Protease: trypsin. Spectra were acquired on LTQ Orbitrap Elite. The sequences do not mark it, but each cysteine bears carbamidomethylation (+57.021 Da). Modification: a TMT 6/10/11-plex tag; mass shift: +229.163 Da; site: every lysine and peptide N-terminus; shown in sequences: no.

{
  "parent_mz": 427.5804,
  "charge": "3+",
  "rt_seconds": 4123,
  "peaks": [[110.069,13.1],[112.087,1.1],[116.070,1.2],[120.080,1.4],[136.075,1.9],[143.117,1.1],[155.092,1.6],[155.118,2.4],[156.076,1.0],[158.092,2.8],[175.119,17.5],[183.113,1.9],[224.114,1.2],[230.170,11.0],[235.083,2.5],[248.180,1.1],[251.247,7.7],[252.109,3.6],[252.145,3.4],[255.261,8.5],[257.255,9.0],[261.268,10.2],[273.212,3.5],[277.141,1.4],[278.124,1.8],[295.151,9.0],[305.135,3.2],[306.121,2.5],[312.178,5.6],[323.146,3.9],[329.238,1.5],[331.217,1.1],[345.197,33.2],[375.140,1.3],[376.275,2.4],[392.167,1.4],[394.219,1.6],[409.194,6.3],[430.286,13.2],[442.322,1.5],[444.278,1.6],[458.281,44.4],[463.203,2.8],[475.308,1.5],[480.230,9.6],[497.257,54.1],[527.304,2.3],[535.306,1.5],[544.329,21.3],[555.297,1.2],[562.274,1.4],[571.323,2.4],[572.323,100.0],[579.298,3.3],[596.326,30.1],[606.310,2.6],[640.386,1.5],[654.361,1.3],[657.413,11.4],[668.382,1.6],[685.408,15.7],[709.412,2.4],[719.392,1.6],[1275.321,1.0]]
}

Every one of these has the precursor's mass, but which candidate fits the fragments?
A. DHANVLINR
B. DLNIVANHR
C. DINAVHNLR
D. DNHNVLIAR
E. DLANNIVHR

Selected: B, DLNIVANHR. Matched b and y fragment ions: 2 for A, 9 for B, 5 for C, 2 for D and 4 for E.

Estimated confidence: 99%
Peak annotations: H immonium 110.069; R-NH3 immonium 112.087; y1-NH3 158.092; y1 175.119; internal NH-CO 224.114; whole tag 230.170; internal NH 252.109; y2-NH3 295.151; y2 312.178; internal ANH 323.146; b1 345.197; y3-NH3 409.194; a2 430.286; b2 458.281; y4-NH3 480.230; y4 497.257; a3 544.329; b3-NH3 555.297; b3 572.323; y5-NH3 579.298; y5 596.326; a4 657.413; b4-NH3 668.382; b4 685.408; y6 709.412